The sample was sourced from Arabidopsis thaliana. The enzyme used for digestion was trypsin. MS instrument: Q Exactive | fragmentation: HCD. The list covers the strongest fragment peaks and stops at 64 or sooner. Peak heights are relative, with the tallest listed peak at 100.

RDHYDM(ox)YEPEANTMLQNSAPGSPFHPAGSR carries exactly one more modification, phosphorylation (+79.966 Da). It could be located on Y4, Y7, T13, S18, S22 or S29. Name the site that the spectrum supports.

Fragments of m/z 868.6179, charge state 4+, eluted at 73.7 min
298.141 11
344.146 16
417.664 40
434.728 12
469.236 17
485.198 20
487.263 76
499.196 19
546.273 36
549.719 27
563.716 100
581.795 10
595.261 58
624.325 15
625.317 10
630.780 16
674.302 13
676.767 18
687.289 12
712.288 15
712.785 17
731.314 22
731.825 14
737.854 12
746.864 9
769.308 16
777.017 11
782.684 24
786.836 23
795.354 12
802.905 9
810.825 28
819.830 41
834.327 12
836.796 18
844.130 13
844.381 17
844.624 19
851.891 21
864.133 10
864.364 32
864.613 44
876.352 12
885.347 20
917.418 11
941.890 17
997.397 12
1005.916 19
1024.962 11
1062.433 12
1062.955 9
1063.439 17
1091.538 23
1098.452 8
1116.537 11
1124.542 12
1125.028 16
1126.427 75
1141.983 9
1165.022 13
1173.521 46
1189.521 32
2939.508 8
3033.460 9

ion(s): y11++ at 595.261, y12++ at 630.780 and y11 at 1189.521 | fits: S22 | does not fit: S18. When tested against y8++ at 434.728, y5 at 487.263 and y6 at 624.325, the placement at S22 holds and the placement at S29 does not. Evidence: y11++ at 595.261, b13++ at 819.830 and y11 at 1189.521. Fits S22. Does not fit T13. Site assignment: S22 (RDHYDM(ox)YEPEANTMLQNSAPGS(ph)PFHPAGSR).

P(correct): 0.99
Assignments: 563.716 b8++, 487.263 y5, 1126.427 b8, 595.261 y11++, 1173.521 y22++, 864.613 precursor-NH3++++ iso1, 819.830 b13++, 417.664 b6++, 546.273 y11-H3PO4++, 864.364 precursor-NH3++++, 1189.521 y11, 810.825 b13-H2O++, 782.684 y22+++, 786.836 y15-NH3++, 1091.538 y11-H3PO4, 731.314 y14++, 851.891 y16++, 885.347 b14++, 499.196 b7++, 1005.916 b16++, 676.767 b10++, 469.236 y9-H3PO4++, 712.785 b11++ iso1, 941.890 b15++, 844.381 precursor-H3PO4++++ iso1, 769.308 b12++, 344.146 b5++, 630.780 y12++, 712.288 b11++, 624.325 y6, 674.302 y13++, 844.130 precursor-H3PO4++++, 1165.022 y22-NH3++, 834.327 b6, 795.354 y15++, 1124.542 y22-H3PO4++, 687.289 b5, 1062.433 b8-CH4SO, 876.352 b14-H2O++, 997.397 b7, 434.728 y8++, 1024.962 y19++, 298.141 internal PEA, 917.418 y17++, 625.317 y13-H3PO4++, 581.795 y12-H3PO4++, 864.133 precursor-H2O++++, 1062.955 b17++, 802.905 y16-H3PO4++, 1141.983 b19++